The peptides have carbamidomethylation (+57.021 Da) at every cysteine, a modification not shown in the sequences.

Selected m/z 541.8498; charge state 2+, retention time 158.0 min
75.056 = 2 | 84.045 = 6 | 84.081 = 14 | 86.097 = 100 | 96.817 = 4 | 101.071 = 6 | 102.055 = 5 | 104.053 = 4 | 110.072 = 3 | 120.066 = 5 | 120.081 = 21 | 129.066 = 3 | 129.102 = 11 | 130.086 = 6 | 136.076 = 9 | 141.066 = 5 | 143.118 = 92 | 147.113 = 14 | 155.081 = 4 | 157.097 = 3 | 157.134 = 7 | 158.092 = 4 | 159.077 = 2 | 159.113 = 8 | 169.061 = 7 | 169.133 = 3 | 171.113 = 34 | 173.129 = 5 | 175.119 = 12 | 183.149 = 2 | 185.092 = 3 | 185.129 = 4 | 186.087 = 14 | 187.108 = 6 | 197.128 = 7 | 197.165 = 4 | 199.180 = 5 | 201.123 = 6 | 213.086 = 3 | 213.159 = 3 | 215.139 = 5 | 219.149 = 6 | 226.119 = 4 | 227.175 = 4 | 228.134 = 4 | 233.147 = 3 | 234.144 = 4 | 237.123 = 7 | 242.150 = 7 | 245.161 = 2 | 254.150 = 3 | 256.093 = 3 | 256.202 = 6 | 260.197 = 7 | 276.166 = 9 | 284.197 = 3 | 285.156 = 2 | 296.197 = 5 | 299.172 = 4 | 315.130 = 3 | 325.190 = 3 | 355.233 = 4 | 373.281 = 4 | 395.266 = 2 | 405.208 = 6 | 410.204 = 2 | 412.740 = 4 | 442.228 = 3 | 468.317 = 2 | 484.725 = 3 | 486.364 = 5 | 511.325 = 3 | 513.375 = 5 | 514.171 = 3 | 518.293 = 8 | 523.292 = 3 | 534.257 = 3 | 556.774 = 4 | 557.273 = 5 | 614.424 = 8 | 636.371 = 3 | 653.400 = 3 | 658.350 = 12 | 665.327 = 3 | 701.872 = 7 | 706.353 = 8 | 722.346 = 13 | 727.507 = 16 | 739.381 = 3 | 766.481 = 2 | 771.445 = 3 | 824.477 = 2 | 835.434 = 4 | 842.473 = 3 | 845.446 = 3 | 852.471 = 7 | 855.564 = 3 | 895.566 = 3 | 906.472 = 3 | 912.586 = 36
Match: AVGQLQLLIK, 99%
Calculated mass: 1081.6859 Da; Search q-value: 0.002; Measured neutral mass: 1081.685 Da; Termini: one end was not made by the enzyme; Residues the ladder does not order: A1-V2
Peak labels:
84.045: immonium Q-NH3
84.081: immonium K-NH3
86.097: immonium L/I
101.071: immonium Q
129.102: y1-H2O
130.086: y1-NH3
143.118: a2
147.113: y1
157.097: int(VG)
158.092: int(GQ-CO)
171.113: b2
186.087: int(GQ)
199.180: int(LL-CO)
227.175: int(LL)
228.134: b3
242.150: int(QL)
260.197: y2
285.156: int(VGQ)
299.172: int(GQL)
355.233: int(LQL)
373.281: y3
468.317: int(LQLL)
486.364: y4
614.424: y5
727.507: y6
855.564: y7
895.566: y8-NH3
912.586: y8

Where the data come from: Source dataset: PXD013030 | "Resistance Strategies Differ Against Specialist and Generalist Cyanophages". Sample details: organism: Synechococcus; treatment: uninfected. Protease: trypsin. The fragmentation method was HCD, and the measurements were made on Q Exactive.